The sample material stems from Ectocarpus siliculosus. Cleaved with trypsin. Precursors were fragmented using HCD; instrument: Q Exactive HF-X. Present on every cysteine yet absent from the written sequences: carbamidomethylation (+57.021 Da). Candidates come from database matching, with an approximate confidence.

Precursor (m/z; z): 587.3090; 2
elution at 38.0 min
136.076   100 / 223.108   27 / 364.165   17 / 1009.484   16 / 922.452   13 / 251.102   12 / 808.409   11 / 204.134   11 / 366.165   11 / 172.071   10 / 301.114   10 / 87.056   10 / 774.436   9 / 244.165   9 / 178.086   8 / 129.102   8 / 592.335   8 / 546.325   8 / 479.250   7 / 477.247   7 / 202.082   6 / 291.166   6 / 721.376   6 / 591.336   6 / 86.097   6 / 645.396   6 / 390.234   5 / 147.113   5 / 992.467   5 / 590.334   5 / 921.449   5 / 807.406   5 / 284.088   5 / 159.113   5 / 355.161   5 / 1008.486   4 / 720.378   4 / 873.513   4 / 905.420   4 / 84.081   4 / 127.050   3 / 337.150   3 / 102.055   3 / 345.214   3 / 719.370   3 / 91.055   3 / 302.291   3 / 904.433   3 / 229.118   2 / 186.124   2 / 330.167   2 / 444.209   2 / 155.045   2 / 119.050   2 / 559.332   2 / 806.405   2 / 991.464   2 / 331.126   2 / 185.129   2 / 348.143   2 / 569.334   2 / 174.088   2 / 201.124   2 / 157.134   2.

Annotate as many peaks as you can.
- 84.08: immonium K-NH3
- 87.06: immonium N
- 102.06: immonium E
- 129.10: y1-H2O
- 147.11: y1
- 155.05: b2-NH3
- 172.07: b2
- 186.12: y2-H2O
- 204.13: y2
- 284.09: b3-NH3
- 291.17: y3
- 301.11: b3
- 390.23: y4
- 546.33: y6
- 645.40: y7
- 774.44: y8
- 873.51: y9

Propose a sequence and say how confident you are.
GNEVEVGVVSGK
Match confidence: 0.99
Apparently also in the isolation window: YSNSELLCGK, charge 2, m/z 585.78; its peaks: b2 251.10, y3 364.17, y4 477.25, y5 590.33, y7 806.41